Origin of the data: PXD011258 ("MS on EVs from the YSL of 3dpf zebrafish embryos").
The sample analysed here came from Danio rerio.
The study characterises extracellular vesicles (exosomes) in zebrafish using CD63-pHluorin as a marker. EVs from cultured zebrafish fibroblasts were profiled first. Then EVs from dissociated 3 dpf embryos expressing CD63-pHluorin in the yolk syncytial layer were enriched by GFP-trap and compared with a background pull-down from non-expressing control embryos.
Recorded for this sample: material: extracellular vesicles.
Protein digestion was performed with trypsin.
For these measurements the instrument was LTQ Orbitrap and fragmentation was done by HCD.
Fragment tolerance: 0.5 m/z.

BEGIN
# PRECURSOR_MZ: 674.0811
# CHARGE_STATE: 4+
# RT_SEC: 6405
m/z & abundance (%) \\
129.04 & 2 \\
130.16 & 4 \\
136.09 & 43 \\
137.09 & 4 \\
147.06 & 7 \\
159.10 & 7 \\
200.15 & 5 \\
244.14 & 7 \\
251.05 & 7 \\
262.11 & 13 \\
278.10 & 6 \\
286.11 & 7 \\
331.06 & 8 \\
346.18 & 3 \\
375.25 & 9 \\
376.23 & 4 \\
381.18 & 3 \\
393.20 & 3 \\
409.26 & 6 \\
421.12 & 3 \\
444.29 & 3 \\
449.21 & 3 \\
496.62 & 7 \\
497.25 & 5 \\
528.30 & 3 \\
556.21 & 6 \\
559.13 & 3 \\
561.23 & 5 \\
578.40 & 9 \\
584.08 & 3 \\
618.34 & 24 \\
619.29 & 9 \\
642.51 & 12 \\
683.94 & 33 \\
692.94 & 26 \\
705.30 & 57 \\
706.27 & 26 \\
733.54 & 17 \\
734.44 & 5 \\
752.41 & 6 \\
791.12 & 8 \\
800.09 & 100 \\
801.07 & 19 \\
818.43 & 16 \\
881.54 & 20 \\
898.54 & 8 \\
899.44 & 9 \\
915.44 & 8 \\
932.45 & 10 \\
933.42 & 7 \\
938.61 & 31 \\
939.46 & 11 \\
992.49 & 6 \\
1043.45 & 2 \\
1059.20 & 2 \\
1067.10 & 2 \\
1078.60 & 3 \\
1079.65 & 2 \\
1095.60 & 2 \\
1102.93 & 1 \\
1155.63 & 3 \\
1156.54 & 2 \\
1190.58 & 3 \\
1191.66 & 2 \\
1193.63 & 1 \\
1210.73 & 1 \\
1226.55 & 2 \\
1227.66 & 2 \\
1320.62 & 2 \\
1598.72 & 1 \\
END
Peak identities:
m/z 129.04: y1-H2O
m/z 130.16: y1-NH3
m/z 136.09: Y immonium
m/z 147.06: y1
m/z 159.10: W immonium
m/z 262.11: y2
m/z 375.25: y3
m/z 381.18: a4
m/z 409.26: b4
m/z 556.21: b5
m/z 561.23: y4
m/z 578.40: b10++
m/z 618.34: y5
m/z 619.29: y5 isotope
m/z 642.51: b12++
m/z 683.94: b13-H2O++
m/z 692.94: b13++ or b19+++
m/z 705.30: y6
m/z 706.27: y6 isotope
m/z 733.54: b14-H2O++
m/z 800.09: b15++
m/z 818.43: y7
m/z 881.54: b16++
m/z 915.44: y8-NH3
m/z 932.45: y8
m/z 933.42: y8 isotope
m/z 938.61: b17++
m/z 992.49: b9
m/z 1078.60: y9-NH3
m/z 1079.65: y9-NH3 isotope
m/z 1095.60: y9
m/z 1155.63: b10
m/z 1156.54: b10 isotope
m/z 1226.55: b11
m/z 1598.72: b15
Peptide call: AEAHFSLVHYAGTVDYNISGWLDK
Reliability: very high, 99%
Modifications: none
Chemical formula: C124H177N31O37
Calculated mass: 2692.2922 Da
Mass error: +1.2 ppm
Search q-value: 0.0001
Residues the ladder does not order: A1-H4, S6-H9, T13-D15